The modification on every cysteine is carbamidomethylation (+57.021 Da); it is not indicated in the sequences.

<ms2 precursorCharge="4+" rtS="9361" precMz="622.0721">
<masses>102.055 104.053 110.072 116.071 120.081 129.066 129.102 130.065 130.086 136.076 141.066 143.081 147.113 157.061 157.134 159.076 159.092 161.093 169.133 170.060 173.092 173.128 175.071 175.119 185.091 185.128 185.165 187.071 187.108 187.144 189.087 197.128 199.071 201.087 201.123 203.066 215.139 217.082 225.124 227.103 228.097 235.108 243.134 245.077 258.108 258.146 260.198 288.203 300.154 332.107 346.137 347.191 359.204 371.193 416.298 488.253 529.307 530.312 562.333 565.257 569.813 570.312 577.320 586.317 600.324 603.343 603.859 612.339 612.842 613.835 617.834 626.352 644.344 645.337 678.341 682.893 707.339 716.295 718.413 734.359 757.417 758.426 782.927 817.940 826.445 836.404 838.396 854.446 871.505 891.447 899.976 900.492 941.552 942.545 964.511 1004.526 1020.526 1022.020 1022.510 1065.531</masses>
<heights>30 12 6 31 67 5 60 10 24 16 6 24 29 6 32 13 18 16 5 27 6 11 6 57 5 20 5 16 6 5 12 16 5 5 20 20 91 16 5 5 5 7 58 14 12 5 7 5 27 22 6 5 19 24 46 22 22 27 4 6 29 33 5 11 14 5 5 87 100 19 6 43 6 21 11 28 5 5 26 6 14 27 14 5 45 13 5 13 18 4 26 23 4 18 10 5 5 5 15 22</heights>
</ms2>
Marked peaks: 175.119 (y1) | 288.203 (y2) | 416.298 (y3) | 854.446 (y7) | 626.352 (y11^2) | 682.893 (y12^2) | 718.413 (y13^2) | 782.927 (y14^2) | 826.445 (y15^2) | 899.976 (y16^2) | 600.324 (y16^3) | 964.511 (y17^2) | 1022.020 (y18^2) | 1065.531 (y19^2) | 243.134 (b2) | 617.834 (y11-NH3^2) | 817.940 (y15-NH3^2) | 225.124 (b2-H2O) | 836.404 (b16-NH3^2) | 215.139 (a2) | 332.107 (int. SDE) | 371.193 (int. EAIG) | 102.055 (immonium E) | 110.072 (immonium H) | 120.081 (immonium F)
Candidate sequences: {"LEISDEFSEAIGALRGHEDKIR": "high"}
Modified residues: none; Calculated monoisotopic mass: 2484.2609 Da; Precursor mass error: -0.6 ppm; Protein match: EH domain-containing protein 2 (EHD2, Q9NZN4); Protein's organism: Homo sapiens; Precursor neutral mass: 2484.259 Da; Order not fixed by the main ion series: L1-E2, G12-R15, G16-D19

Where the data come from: The sample originates from Homo sapiens. Sample conditions: material: fibroblast cells; treatment: interleukin 1-beta; extract: nuclear protein fraction; method: data-dependent LC-MS/MS, Q Exactive, label-free. The proteins had been digested by trypsin. Note that fragmentation was by HCD.